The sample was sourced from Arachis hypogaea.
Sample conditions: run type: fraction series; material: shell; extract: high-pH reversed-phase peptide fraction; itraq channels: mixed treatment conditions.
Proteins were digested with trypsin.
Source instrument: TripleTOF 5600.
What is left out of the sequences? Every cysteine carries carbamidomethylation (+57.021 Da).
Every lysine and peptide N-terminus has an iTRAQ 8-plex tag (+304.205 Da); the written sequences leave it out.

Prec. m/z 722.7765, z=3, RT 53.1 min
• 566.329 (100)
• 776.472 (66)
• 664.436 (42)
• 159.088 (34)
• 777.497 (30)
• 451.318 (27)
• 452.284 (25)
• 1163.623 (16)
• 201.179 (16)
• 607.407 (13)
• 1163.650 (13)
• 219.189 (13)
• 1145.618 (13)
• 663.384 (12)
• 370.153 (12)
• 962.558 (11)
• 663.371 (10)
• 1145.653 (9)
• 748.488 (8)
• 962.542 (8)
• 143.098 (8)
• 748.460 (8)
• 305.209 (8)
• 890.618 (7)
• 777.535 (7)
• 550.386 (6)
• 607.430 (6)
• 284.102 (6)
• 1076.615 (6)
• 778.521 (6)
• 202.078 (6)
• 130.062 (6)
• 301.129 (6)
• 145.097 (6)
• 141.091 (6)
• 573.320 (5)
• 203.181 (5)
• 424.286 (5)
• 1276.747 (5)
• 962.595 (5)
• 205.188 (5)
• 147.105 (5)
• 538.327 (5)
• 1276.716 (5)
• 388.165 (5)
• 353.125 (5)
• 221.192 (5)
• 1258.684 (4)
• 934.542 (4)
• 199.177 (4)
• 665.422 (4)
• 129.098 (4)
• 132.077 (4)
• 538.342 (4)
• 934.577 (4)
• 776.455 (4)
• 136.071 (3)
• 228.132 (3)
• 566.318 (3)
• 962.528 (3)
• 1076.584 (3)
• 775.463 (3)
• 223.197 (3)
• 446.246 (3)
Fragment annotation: 451.318 = y1; 550.386 = y2; 607.407 = y3; 664.436 = y4; 452.284 = b1; 566.329 = b2; 663.371 = b3; 776.455 = b4; 962.542 = b5; 1076.584 = b6; 1163.623 = b7; 1276.716 = b8; 1145.618 = b7-H2O; 1258.684 = b8-H2O; 424.286 = a1; 538.327 = a2; 934.542 = a5; 301.129 = WN internal; 370.153 = WNS-H2O internal; 388.165 = WNS internal
Leading candidate: FNPLWNSLILGGVK (confidence 99%)
Molecular formula: C89[13C]14H164N24[15N]2O24
Theoretical neutral mass: 2165.2822 Da
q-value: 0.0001
Protein match: Proteasome subunit beta (Ahy_A06g027479, A0A445CNU0)
Location: 113-126
Organism: Arachis hypogaea
Residues the ladder does not order: none